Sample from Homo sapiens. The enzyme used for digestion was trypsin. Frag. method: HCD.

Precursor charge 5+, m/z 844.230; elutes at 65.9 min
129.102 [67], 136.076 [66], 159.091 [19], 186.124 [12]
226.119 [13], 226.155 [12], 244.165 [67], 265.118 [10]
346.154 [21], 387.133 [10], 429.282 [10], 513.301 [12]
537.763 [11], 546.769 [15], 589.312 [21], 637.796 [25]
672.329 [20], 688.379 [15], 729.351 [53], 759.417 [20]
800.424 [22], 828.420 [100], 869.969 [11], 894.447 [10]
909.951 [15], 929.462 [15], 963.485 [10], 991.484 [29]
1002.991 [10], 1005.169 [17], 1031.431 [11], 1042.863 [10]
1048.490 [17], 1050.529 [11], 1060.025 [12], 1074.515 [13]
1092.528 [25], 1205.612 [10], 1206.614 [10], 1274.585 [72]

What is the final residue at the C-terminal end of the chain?
Lysine, K.

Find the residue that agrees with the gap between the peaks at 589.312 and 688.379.
Gap 99.067: valine (V), residue mass 99.068.

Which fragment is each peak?
129.102 y1-H2O | 136.076 Y immonium | 159.091 W immonium | 186.124 b3^2 | 226.155 y2-H2O | 244.165 y2 | 265.118 internal YT | 346.154 internal C(+57.02)GK | 387.133 internal PEC(+57.02) | 429.282 y4 | 537.763 b10-H2O^2 | 546.769 b10^2 | 589.312 y5 | 637.796 y11^2 | 672.329 b6 | 688.379 y6 | 729.351 b7 | 759.417 y7 | 800.424 a8 | 828.420 b8 | 909.951 b16^2 | 929.462 y17^2 | 963.485 a9 | 991.484 b9 | 1002.991 b17^2 | 1048.490 y9 | 1050.529 y19^2 | 1074.515 b10-H2O | 1092.528 b10 | 1205.612 b11 | 1206.614 b11 iso1 | 1274.585 y11

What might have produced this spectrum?
#1 LRTEGDGVYTLNNEKQWINKAVGDKLPEC(+57.02)EAVC(+57.02)GKPK (99%)

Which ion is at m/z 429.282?
What appears at m/z 429.282 is y4, namely the last 4 residues (GKPK), charge 1+.

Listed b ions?
b3, b6, b7, b8, b9, b10, b11, b16 and b17.